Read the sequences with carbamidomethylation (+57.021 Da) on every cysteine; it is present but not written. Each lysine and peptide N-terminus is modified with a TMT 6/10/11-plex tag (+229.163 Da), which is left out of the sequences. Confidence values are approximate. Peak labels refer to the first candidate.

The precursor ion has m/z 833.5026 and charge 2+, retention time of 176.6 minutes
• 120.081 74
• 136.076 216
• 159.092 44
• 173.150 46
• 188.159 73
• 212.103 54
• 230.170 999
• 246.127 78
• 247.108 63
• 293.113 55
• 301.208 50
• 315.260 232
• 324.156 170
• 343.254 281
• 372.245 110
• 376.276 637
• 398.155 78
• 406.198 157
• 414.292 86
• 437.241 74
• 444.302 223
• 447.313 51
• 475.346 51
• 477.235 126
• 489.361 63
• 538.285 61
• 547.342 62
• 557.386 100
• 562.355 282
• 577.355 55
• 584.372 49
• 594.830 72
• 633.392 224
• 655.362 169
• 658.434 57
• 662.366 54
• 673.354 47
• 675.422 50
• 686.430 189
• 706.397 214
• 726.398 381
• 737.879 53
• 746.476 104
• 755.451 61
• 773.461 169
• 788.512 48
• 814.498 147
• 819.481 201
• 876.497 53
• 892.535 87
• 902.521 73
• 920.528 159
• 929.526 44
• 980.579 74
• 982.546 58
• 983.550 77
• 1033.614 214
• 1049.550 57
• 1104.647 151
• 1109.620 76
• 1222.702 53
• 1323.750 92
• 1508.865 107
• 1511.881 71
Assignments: immonium F 120.08; immonium W 159.09; whole tag 230.17; a1 315.26; b1 343.25; y1 376.28; b2 444.30; int. LESF 477.24; b3 557.39; y2 562.36; y3 633.39; a4 658.43; b4 686.43; y4 746.48; b5-18 755.45; b5 773.46; a6 892.54; b6-18 902.52; b6 920.53; y6 980.58; b7 1033.61; b8 1104.65; y7 1109.62; y8 1222.70; y9 1323.75
Top hit: ITLESFLAWK, confident
PTMs: only the fixed ones
Chemical formula: C75[13C]8H130N14[15N]2O19
Theoretical neutral mass: 1664.9907 Da
Precursor error: -0.0 ppm
Bonds covered: 9 of 9
Protein: Zinc finger CCCH domain-containing protein 15 (ZC3H15, Q8WU90)
Location: 250-259
Neutral mass: 1664.991 Da
Likely co-fragmented peptide: LAYELYTEALGIDPNNIK, 3+, precursor 832.47. Ions: b2 414.29; y2 489.36; b3 577.36; b4 706.40; y5 814.50; b5 819.48; y6 929.53; b6 982.55

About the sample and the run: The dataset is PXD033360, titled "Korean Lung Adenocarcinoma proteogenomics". The analysed material came from Homo sapiens. Sample details: material: lung tissue; clinical group: never-smoker lung adenocarcinoma without EGFR or ALK alteration; extract: tryptic peptides, high-pH reversed-phase fraction, global proteome; fraction: 6. Proteins were digested with trypsin. Peptides were fragmented with HCD and the spectra were recorded on Q Exactive.